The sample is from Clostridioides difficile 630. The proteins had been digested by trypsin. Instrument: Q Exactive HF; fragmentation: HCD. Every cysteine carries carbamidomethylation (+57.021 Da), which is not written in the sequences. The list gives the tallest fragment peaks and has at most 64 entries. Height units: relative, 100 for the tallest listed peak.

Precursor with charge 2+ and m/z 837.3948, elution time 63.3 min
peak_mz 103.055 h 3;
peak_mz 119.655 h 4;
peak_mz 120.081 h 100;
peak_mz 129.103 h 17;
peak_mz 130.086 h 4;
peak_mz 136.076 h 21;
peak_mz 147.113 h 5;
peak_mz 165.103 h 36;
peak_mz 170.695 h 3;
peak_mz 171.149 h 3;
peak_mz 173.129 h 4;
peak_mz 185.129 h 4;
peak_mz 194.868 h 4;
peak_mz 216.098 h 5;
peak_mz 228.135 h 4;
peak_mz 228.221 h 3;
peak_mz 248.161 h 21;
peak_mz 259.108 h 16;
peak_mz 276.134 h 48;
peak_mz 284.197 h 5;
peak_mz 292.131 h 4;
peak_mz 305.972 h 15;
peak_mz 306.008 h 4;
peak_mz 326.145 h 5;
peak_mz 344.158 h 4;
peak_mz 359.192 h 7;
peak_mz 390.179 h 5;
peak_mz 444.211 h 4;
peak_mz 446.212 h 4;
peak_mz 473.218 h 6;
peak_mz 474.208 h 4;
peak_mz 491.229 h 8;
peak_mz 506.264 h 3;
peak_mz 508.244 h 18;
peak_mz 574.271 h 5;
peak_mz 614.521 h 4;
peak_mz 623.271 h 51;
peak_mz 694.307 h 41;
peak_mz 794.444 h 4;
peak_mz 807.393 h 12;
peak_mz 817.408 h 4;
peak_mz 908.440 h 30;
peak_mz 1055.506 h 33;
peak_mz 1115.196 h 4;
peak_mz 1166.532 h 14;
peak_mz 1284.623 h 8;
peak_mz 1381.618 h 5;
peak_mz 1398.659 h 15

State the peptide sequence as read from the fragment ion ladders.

Neutral mass 1672.775 Da (precursor m/z 837.3948, 2+).

Starting from water plus a proton (19.018), the y series reads from the C-terminus:
y1 147.113: +128.095 = K
y2 248.161: +101.048 = T
y4 508.244: +260.083 = a gap that could be E + M
y5 623.271: +115.027 = D
y6 694.307: +71.036 = A
y7 807.393: +113.086 = L/I
y8 908.440: +101.047 = T
y9 1055.506: +147.066 = F
y11 1284.623: +229.117 = a gap that could be Q + T
y12 1398.659: +114.036 = N
End of the y ladder to MH+: 275.12 = a gap that could be F + Q, or K + M(+15.99)

b ladder as read from the N-terminus, with a proton (1.007) as the base:
b2 276.134: +275.127 = a gap that could be F + Q, or K + M(+15.99)
b3 390.179: +114.045 = N
b4 491.229: +101.050 = T

Between the cleavages of b 491.229 and y 1055.506, by the precursor mass: 128.05 = Q

What the steps support is (275.127 Da)NTQFTLAD(260.083 Da)TK; they leave the rest open. L = Leu or Ile.

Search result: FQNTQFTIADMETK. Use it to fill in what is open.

275.127 Da is FQ, whose residues add up to 275.127.
260.083 Da is ME, whose residues add up to 260.083.
Peptide mass: 1672.777 Da (calculated).

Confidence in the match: near certain
Fragment matches: 147.11 y1 | 248.16 y2 | 508.24 y4 | 623.27 y5 | 694.31 y6 | 807.39 y7 | 908.44 y8 | 1055.51 y9 | 1284.62 y11 | 1398.66 y12 | 276.13 b2 | 390.18 b3 | 491.23 b4 | 129.10 y1-H2O | 130.09 y1-NH3 | 359.19 y3-H2O | 446.21 y8-NH3(2+) | 1381.62 y12-NH3 | 259.11 b2-NH3 | 473.22 b4-H2O | 185.13 internal IA | 216.10 internal NT | 326.15 internal QNT-H2O | 344.16 internal QNT | 120.08 imm(F)